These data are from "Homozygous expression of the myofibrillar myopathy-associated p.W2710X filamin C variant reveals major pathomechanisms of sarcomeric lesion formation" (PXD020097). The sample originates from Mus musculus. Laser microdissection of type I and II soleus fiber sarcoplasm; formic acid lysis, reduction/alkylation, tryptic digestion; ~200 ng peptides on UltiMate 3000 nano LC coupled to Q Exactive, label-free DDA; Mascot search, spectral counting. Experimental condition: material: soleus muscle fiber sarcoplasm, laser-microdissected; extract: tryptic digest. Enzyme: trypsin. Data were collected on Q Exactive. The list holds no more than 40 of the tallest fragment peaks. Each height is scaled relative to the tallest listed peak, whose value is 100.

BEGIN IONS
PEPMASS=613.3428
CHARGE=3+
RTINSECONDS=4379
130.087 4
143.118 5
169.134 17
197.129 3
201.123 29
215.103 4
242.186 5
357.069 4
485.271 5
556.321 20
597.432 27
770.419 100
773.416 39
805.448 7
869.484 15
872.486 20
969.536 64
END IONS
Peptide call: [Carbamidomethyl]-RTGAIVDVPVGEELLGR
Probability: 0.35
Close rivals: another sequence or form (prob. 0.65)
Observed mass: 1837.007 Da
Fragment matches: 169.134 (internal VP-CO); 197.129 (internal VP); 215.103 (internal VD); 485.271 (y9++); 556.321 (b5); 770.419 (b7); 773.416 (y7); 869.484 (b8); 872.486 (y8); 969.536 (y9)